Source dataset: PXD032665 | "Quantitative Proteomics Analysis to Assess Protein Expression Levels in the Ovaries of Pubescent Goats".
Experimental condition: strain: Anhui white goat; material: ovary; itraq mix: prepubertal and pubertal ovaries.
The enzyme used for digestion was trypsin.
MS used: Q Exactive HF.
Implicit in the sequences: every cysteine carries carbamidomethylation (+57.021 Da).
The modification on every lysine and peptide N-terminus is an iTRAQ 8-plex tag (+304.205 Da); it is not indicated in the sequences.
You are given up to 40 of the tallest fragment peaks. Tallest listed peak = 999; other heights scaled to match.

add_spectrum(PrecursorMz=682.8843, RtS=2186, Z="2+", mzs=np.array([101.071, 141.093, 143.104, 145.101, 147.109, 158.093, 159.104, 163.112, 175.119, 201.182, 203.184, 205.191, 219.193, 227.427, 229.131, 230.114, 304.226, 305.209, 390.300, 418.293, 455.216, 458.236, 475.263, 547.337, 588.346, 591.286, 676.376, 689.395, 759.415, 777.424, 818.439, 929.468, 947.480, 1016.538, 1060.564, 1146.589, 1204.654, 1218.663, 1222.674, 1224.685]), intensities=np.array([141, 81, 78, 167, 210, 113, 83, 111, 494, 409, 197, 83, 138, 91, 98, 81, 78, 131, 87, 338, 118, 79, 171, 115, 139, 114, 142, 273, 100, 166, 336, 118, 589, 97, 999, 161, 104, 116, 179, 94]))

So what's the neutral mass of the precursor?
First m/z − 1.00728, then × 2: 1363.754 Da.

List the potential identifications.
IEETITQAR
Certainty: 99%

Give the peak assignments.
* 101.071 = Imm-Q
* 158.093 = y1-NH3
* 175.119 = y1
* 229.131 = y2-NH3
* 230.114 = int(TQ)
* 390.300 = a1
* 418.293 = b1
* 458.236 = y4-NH3
* 475.263 = y4
* 547.337 = b2
* 588.346 = y5
* 676.376 = b3
* 689.395 = y6
* 759.415 = b4-H2O
* 777.424 = b4
* 818.439 = y7
* 929.468 = y8-H2O
* 947.480 = y8

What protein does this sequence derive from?
Calcium voltage-gated channel auxiliary subunit alpha2delta 1 (CACNA2D1, A0A452FSE8), residues 630 to 638; it is shared, with other genes numbering 5.

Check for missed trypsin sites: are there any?
No, none.